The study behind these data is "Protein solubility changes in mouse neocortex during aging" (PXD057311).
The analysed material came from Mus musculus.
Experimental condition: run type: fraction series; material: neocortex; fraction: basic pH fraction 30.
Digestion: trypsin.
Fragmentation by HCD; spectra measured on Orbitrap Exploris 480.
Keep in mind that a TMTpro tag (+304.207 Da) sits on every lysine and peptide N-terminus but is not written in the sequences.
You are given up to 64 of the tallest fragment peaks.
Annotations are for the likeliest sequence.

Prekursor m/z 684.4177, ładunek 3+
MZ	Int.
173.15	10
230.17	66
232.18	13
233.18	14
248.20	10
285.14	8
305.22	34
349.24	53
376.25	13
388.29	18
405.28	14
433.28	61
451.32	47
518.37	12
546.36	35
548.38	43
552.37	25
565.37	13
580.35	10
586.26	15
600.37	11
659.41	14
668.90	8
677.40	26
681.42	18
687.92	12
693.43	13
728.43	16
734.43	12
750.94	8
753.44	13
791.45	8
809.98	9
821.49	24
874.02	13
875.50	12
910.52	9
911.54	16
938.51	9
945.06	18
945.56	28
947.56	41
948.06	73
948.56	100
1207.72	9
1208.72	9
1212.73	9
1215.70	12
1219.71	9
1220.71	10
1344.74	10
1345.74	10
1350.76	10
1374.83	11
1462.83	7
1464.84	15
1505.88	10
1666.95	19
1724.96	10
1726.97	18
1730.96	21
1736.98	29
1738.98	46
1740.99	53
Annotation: y1 at 451.32, y2 at 552.37, y3 at 681.42, y6²⁺ at 659.41, y7 at 1374.83, y7²⁺ at 687.92, y8 at 1505.88, y8²⁺ at 753.44, y9²⁺ at 809.98, b1 at 433.28, b2 at 546.36, b3 at 677.40, b4 at 734.43, b5 at 791.45, b6 at 938.51, a1 at 405.28, a2 at 518.37, a6 at 910.52, intact tag at 305.22
Candidate peptides:
1) QIMGGFKETK, probability 99%
Modifications: only the fixed ones
Theoretical neutral mass: 2050.2067 Da
Precursor error: +12.0 ppm
Source protein: Protein kinase C and casein kinase substrate in neurons protein 1 (Pacsin1, Q61644)
Protein's organism: Mus musculus
Neutral mass: 2050.231 Da